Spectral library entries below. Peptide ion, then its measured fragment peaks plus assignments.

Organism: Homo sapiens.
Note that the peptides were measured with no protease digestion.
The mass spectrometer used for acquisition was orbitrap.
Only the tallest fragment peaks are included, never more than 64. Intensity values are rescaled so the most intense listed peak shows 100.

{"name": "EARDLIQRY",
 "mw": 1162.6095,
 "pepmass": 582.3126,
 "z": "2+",
 "ions": {"84.044": [4, "E-H2O immonium"], "84.081": 2, "86.097": [8, "L/I immonium"], "101.071": [3, "Q immonium"], "102.055": [4, "a1+"], "110.072": 3, "112.087": [3, "R-NH3 immonium"], "115.087": 2, "119.082": 2, "129.066": 1, "129.103": 4, "136.076": [6, "Y immonium"], "152.071": 3, "173.092": [2, "a2+"], "175.119": 2, "183.077": [2, "b2-H2O+"], "187.108": 1, "197.129": 4, "201.124": 2, "215.140": 7, "230.114": 2, "239.155": 4, "321.155": [3, "y2-NH3+"], "338.183": [1, "y2+"], "357.188": [3, "b3+"], "363.156": 4, "375.198": 2, "436.761": 1, "437.180": 5, "466.242": [5, "y3+"], "472.214": [7, "b4+"], "492.276": 1, "573.805": [4, "precursor-NH3++"], "579.325": [4, "y4+"], "585.300": [3, "b5+"], "670.381": 2, "678.326": 2, "680.373": [1, "b6-H2O+"], "692.410": [8, "y5+"], "698.385": [8, "b6+"], "742.311": 2, "807.434": [8, "y6+"], "826.443": [4, "b7+"], "857.379": 1, "869.390": 1, "982.543": [9, "b8+"], "1000.553": 38, "1034.575": [15, "y8+"], "1145.599": 16, "1163.615": [100, "precursor+"]}}
How sure: very high

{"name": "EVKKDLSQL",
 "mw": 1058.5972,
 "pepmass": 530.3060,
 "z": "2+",
 "ions": {"74.060": 3, "84.045": [20, "E-H2O immonium"], "84.082": [17, "K-NH3 immonium"], "86.097": [100, "L/I immonium"], "87.056": 16, "101.071": [12, "Q immonium"], "102.055": [18, "a1+"], "105.066": 3, "110.072": 9, "120.081": 6, "129.103": 43, "132.102": [19, "y1+"], "136.076": 12, "147.077": 8, "150.059": 8, "173.130": 2, "181.062": 2, "182.081": 8, "183.113": 53, "187.108": 6, "189.087": 3, "197.129": 6, "201.124": [97, "a2+"], "211.108": [25, "b2-H2O+"], "216.098": [12, "int. SQ"], "217.082": 3, "218.114": 4, "229.119": [19, "b2+"], "242.150": [20, "y2-H2O+"], "243.134": [22, "y2-NH3+"], "260.160": [8, "y2+"], "312.157": 9, "325.150": 7, "330.166": [6, "y3-NH3+"], "377.726": 3, "399.184": 3, "424.234": 3, "435.169": 4, "438.235": 6, "447.245": 3, "455.752": [3, "b8-H2O++"], "485.310": [4, "b4+"], "506.279": 7, "572.340": 4, "582.325": [4, "b5-H2O+"], "620.322": 16, "693.350": 10, "695.410": [15, "b6-H2O+"], "700.397": 6, "703.397": [10, "y6+"], "713.413": [3, "b6+"], "717.370": 90, "763.375": 2, "782.445": [10, "b7-H2O+"], "799.463": 11, "800.456": [3, "b7+"], "806.432": 3, "831.425": 26, "842.378": 5, "910.492": [3, "b8-H2O+"], "928.518": [5, "b8+"], "1024.570": 11, "1041.589": 27, "1059.623": 7}}
How sure: very high

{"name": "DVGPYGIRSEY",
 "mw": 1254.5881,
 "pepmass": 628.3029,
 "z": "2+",
 "ions": {"88.040": [3, "a1+"], "92.186": 2, "101.072": 2, "110.072": 3, "111.774": 2, "120.081": 18, "127.087": [43, "int. GP-CO"], "129.103": [6, "int. VG-CO"], "136.076": [43, "Y immonium"], "139.088": 2, "142.087": 2, "145.246": 2, "155.081": [34, "int. GP"], "157.097": [2, "int. VG"], "165.054": 4, "167.083": 2, "169.097": 2, "170.836": 2, "173.129": 3, "182.082": [19, "y1+"], "185.092": 3, "187.108": [100, "a2+"], "201.124": 8, "208.759": 2, "215.103": [24, "b2+"], "217.081": [2, "int. SE"], "218.167": 3, "218.193": 7, "233.129": [15, "int. PY-CO"], "261.125": [3, "int. PY"], "272.125": [4, "b3+"], "307.710": 2, "318.144": [3, "int. GPY"], "390.166": 3, "492.748": [4, "y8++"], "493.246": 11, "521.249": [3, "y9++"], "554.259": [21, "y4+"], "667.339": [14, "y5+"], "680.327": 5, "706.348": [5, "y6-H2O+"], "724.232": 2, "724.365": [100, "y6+"], "860.423": 13, "887.431": [83, "y7+"], "984.480": [23, "y8+"], "1024.490": [4, "y9-NH3+"], "1041.499": [77, "y9+"]}}
How sure: very high

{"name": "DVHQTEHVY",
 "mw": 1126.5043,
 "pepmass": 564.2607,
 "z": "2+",
 "ions": {"78.544": 2, "84.045": [6, "E-H2O immonium"], "84.082": 18, "86.097": 22, "100.569": 2, "102.055": [7, "E immonium"], "110.072": [100, "H immonium"], "120.081": 6, "126.055": 2, "129.102": 50, "131.388": 2, "136.076": [33, "Y immonium"], "138.055": 2, "145.506": 3, "173.129": 32, "182.082": [19, "y1+"], "186.600": 3, "187.108": [23, "a2+"], "201.124": 3, "209.139": [5, "int. VH-CO"], "215.138": 5, "219.132": 4, "219.157": 5, "237.136": [9, "int. VH"], "252.317": 3, "266.125": [4, "int. HQ"], "281.151": [9, "y2+"], "317.140": 5, "334.148": [4, "b3-H2O+"], "352.163": [14, "b3+"], "361.349": 3, "367.171": [3, "int. HQT"], "368.156": [4, "int. TEH"], "407.654": 3, "410.190": 6, "418.209": [3, "y3+"], "457.210": [7, "y7++"], "463.199": [4, "b4-NH3+"], "478.204": 4, "480.218": [7, "b4+"], "496.212": [6, "int. HQTE"], "595.280": 5, "633.273": 14, "648.300": [3, "y5+"], "692.294": [9, "b6-H2O+"], "702.453": 4, "710.308": [20, "b6+"], "776.357": [6, "y6+"], "786.342": 4, "828.519": 5, "847.369": [31, "b7+"], "863.470": 5, "913.388": 5, "927.450": 6}}
How sure: very high